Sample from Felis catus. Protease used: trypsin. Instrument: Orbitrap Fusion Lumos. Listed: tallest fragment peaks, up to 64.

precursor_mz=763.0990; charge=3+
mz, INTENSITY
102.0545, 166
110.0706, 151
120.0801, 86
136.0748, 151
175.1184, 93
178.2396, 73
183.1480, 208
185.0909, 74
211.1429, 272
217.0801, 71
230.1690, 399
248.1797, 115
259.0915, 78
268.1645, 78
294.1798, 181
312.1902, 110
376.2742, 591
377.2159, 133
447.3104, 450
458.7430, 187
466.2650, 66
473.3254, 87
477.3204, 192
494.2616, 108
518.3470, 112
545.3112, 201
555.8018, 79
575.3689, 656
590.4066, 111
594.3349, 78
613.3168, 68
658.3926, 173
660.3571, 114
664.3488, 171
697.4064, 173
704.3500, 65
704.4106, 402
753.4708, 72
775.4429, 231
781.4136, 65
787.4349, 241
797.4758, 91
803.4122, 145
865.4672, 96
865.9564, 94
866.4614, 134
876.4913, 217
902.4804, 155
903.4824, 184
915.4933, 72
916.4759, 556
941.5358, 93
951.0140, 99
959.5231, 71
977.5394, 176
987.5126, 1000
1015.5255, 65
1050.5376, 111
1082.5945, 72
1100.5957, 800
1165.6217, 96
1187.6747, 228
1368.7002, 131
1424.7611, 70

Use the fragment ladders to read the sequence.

At charge 3+, a precursor m/z of 763.0990 gives a neutral mass of 2286.275 Da.

The y ions, taken from the C-terminus, build up from water plus a proton (19.018):
y1 376.2742: +357.2564 = K(+229.16)
y2 447.3104: +71.0362 = A
y3 518.3470: +71.0366 = A
y4 575.3689: +57.0219 = G
y5 704.4106: +129.0417 = E
y6 775.4429: +71.0323 = A
y7 876.4913: +101.0484 = T
y8 977.5394: +101.0481 = T
y10 1187.6747: +210.1353 = tentatively L/I + P, order unknown
Remainder from the last y ion to MH+: 1099.61 = a gap (residues unknown)

For the b series, read from the N-terminus and start from a proton (1.007):
b? 545.3112: +544.3039 = tentatively E + W, after taking off the terminal +229.16, order unknown
b? 658.3926: +113.0814 = L/I
b? 787.4349: +129.0423 = E
b? 916.4759: +129.0410 = E
b? 987.5126: +71.0367 = A
b? 1100.5957: +113.0831 = L/I

Partial sequence: [gap 544.3039]LEEAL[gap 210.1353]TTAEGAAK(tmt). L is written for L/I.

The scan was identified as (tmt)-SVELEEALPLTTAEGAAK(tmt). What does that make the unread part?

544.3039 = (tmt)-SVE (calculated 544.306)
210.1353 = PL (calculated 210.137)
Total: 2286.272 Da calculated, 2286.275 Da from the precursor.

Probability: 0.99
Annotation:
102.0545,Imm-E
183.1480,internal LP-CO
211.1429,internal LP
230.1690,intact tag
259.0915,internal EE
294.1798,internal PLT-H2O
312.1902,internal PLT
376.2742,y1
447.3104,y2
518.3470,y3
545.3112,b3
575.3689,y4
594.3349,y10²⁺
613.3168,internal PLTTAE
658.3926,b4
704.4106,y5
775.4429,y6
787.4349,b5
876.4913,y7
916.4759,b6
959.5231,y8-H2O
977.5394,y8
987.5126,b7
1082.5945,b8-H2O
1100.5957,b8
1187.6747,y10